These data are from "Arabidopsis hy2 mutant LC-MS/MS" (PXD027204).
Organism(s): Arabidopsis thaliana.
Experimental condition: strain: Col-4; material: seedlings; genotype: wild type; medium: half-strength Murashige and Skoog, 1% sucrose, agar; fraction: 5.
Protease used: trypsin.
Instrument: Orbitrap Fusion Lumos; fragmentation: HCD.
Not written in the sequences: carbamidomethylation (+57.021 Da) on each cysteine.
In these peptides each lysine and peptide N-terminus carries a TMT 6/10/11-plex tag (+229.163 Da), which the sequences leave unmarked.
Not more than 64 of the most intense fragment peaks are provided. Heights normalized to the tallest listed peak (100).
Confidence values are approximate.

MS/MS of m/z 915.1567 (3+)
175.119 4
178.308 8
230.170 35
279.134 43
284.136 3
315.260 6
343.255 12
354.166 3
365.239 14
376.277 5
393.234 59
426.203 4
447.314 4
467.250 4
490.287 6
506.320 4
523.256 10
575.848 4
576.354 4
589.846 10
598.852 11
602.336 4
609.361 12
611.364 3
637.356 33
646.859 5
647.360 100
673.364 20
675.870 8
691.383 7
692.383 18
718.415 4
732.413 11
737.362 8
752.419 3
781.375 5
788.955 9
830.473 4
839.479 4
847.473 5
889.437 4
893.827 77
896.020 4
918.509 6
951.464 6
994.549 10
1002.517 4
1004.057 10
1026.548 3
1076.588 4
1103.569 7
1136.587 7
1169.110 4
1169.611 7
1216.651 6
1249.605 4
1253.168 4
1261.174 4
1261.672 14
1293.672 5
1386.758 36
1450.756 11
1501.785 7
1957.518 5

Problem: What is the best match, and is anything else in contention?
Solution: IYADKEN[Deamidated]GIITLTDSGIGM[Oxidation]TR
Estimated probability: 99%
Next best: none found

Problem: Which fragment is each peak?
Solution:
647.360 b7++
893.827 prec-CH4SO+++
1386.758 y14-CH4SO
230.170 whole tag
673.364 y7-CH4SO
692.383 b4
343.255 b1
732.413 b9++
1450.756 y14
1004.057 b14++
589.846 b6++
994.549 y17-CH4SO++
788.955 b10++
675.870 b8++
737.362 y7
1501.785 y15-CH4SO
1103.569 y11-CH4SO
315.260 a1
1216.651 y12-CH4SO
175.119 y1
506.320 b2
839.479 b11++
830.473 b11-H2O++
1002.517 y10-CH4SO
602.336 DKE internal
889.437 y9-CH4SO
896.020 b12++
1026.548 y17++

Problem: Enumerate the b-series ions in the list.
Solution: b1, b2, b4, b6, b7, b8, b9, b10, b11, b12 and b14.

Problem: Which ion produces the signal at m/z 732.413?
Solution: The ion observed at m/z 732.413 is b9++. It represents the first 9 residues (IYADKENGI), charge 2+.